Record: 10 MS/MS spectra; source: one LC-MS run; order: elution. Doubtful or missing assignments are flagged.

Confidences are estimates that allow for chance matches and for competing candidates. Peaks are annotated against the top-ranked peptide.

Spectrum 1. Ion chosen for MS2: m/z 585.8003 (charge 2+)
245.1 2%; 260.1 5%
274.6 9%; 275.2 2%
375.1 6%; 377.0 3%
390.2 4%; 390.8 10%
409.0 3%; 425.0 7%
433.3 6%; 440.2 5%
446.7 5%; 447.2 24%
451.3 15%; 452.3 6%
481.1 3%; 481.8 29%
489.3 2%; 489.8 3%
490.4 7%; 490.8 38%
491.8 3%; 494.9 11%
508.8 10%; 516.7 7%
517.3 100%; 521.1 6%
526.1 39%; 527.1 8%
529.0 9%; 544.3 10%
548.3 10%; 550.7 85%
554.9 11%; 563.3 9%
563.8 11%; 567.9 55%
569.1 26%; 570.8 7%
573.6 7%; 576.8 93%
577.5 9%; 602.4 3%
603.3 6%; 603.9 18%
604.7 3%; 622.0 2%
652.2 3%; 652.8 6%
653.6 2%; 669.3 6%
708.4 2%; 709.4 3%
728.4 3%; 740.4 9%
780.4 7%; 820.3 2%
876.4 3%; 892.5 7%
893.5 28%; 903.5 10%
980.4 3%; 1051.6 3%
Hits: unknown

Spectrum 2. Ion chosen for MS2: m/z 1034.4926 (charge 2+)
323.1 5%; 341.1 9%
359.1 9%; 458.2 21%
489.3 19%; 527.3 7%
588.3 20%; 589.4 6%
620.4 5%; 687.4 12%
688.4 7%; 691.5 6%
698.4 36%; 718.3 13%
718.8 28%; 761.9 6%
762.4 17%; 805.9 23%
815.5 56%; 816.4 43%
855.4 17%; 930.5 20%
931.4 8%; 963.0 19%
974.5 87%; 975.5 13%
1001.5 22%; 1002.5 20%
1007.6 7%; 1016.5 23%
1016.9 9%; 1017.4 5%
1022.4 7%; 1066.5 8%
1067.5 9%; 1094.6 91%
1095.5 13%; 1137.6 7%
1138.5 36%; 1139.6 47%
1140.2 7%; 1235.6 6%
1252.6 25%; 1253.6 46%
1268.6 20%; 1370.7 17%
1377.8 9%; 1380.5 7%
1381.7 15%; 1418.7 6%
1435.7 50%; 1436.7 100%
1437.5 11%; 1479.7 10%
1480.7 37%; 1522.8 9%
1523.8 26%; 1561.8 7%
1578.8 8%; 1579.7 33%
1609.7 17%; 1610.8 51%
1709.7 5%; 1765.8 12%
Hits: no confident match

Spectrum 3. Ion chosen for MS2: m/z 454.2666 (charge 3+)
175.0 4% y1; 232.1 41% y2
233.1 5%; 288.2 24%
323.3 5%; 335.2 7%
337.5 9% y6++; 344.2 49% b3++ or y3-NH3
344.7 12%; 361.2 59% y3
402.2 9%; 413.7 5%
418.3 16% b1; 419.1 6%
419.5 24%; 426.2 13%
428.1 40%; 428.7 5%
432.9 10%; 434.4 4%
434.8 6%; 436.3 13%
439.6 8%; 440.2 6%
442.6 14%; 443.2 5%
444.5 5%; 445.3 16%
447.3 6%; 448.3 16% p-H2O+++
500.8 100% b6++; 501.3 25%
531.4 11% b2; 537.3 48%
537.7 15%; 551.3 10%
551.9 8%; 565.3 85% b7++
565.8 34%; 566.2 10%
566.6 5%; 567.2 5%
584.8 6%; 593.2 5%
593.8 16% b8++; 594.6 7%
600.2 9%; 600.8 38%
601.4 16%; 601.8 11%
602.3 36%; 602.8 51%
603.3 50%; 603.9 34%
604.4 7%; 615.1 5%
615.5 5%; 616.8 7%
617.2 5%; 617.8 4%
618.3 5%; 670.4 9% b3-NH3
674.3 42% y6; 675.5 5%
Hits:
* [TMTpro]-LLRPTDEGR, very likely, 90%
Molecular formula: C52[13C]7H102N16[15N]2O18 | Share of listed intensity explained: 39% | Bond coverage: 6 of 8 | From protein: Transcriptional regulator, MarR family (KY5_4271c, A0A291QC55) | Protein's organism: Streptomyces formicae

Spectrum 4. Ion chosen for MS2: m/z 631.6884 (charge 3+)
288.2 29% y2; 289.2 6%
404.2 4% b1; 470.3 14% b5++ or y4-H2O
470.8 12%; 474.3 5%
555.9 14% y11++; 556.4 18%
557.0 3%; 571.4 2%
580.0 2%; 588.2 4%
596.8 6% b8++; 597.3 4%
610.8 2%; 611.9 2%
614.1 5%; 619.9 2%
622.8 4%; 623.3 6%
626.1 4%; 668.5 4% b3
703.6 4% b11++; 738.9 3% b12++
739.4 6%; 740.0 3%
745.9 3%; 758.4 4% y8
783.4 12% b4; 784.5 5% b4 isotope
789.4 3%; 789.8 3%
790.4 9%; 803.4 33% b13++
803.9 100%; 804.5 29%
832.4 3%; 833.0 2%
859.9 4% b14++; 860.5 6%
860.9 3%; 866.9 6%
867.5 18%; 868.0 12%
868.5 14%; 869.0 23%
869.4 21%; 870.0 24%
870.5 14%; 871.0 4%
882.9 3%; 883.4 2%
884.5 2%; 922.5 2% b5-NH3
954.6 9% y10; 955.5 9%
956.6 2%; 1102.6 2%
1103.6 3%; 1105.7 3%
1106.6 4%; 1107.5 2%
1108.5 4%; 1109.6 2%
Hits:
* [TMTpro]-VTYDRPVGAAAAEIR, near certain, 98%
Molecular formula: C77[13C]7H138N22[15N]2O25 | Share of listed intensity explained: 26% | Bond coverage: 10 of 14 | From protein: Aminopeptidase YpdF (MP-, MA-, MS-, AP-, NP-specific) (KY5_1775c, A0A291Q5N2) | Protein's organism: Streptomyces formicae

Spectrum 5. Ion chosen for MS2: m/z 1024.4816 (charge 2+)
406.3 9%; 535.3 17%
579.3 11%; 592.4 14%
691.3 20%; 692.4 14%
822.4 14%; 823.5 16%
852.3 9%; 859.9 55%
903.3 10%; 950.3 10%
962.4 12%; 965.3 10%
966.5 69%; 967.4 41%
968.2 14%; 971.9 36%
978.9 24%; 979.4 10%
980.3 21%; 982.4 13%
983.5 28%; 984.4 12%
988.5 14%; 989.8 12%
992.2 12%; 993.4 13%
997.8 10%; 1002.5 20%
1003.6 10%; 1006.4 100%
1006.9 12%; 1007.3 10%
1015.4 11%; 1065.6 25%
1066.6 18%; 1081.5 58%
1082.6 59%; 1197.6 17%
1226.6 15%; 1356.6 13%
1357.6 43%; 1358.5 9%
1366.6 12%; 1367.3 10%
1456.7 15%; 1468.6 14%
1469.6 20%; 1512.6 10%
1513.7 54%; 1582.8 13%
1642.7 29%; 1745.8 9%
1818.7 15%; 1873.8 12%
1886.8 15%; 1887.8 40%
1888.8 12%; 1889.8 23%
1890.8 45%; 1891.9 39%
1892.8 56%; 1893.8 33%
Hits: no confident match

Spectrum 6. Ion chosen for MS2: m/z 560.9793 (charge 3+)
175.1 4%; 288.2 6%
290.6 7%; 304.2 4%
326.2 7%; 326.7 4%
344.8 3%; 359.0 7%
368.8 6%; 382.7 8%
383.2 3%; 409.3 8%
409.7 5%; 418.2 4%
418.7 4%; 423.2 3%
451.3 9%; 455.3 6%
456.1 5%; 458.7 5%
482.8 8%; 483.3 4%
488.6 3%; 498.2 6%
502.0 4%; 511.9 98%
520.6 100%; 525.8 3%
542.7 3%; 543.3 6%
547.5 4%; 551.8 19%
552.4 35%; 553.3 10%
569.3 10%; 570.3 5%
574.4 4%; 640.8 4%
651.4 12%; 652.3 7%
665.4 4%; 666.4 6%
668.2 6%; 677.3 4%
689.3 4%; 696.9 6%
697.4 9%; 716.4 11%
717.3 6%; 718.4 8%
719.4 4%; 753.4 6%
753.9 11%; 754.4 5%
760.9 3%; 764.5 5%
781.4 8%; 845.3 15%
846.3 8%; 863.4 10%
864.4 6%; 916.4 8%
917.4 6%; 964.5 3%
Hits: no confident match

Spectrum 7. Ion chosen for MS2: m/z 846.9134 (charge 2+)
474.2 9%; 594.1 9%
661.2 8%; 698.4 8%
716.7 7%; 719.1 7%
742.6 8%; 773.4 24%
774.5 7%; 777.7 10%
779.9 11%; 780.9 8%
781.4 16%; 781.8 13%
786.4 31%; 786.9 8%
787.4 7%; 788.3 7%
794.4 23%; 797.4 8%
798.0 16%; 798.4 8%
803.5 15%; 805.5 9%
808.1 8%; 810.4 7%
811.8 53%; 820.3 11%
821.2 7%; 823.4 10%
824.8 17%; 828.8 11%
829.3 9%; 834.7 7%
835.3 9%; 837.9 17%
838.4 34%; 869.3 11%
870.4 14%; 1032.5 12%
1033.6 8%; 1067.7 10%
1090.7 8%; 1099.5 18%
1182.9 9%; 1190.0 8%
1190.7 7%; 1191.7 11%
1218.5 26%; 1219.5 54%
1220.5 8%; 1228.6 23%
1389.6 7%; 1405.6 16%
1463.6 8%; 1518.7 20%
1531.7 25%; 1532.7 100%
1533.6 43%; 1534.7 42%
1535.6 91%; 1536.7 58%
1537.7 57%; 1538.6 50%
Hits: no confident match

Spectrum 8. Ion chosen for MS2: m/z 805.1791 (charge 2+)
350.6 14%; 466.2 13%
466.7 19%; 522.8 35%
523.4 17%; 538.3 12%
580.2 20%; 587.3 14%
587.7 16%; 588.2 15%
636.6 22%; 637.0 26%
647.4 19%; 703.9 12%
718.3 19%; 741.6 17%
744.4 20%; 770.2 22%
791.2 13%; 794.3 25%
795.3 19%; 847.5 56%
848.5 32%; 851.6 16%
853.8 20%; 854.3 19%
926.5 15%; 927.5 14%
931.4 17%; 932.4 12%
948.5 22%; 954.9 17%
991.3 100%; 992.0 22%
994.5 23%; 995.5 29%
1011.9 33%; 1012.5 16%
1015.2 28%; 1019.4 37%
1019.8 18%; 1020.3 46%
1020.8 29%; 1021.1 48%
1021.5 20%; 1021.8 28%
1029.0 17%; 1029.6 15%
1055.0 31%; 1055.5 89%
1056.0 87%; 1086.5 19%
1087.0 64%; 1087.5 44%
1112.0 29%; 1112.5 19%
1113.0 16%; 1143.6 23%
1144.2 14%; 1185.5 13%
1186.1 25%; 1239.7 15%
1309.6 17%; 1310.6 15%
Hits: not identified

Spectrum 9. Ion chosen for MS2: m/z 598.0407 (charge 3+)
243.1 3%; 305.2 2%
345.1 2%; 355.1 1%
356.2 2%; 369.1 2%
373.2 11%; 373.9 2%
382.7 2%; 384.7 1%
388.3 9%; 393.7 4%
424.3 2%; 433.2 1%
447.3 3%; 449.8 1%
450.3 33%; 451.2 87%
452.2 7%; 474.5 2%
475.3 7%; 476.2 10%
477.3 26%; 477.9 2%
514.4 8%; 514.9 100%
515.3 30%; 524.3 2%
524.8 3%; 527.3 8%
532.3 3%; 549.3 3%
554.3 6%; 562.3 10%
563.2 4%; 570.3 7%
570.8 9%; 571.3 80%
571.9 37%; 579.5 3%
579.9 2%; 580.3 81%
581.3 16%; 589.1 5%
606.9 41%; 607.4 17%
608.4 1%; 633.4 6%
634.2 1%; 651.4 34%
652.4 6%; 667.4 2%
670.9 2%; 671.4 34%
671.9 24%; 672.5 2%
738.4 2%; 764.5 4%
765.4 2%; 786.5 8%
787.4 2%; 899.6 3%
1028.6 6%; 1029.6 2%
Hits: not identified

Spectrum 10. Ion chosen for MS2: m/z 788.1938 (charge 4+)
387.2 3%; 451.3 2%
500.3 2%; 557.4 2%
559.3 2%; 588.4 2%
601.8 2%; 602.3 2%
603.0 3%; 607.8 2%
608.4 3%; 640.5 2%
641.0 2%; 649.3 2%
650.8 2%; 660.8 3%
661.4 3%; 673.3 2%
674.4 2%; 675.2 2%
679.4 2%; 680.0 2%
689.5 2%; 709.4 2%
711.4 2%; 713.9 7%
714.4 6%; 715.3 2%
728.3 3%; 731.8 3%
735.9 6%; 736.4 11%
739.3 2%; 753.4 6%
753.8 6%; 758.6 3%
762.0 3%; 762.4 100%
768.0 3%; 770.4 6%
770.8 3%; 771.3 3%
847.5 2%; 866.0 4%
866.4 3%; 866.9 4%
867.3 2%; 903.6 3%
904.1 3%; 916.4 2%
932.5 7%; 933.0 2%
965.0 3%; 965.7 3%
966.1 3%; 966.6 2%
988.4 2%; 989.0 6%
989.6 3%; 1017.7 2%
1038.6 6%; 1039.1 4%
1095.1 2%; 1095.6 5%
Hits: none found

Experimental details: The sample derives from Streptomyces formicae. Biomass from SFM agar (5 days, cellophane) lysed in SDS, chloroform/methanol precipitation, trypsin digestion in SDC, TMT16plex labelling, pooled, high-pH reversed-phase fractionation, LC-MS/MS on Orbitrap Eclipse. Protein digestion was performed with trypsin. Spectra from Orbitrap Eclipse, fragmentation method CID. MS2 resolution: low (0.5 m/z tolerance).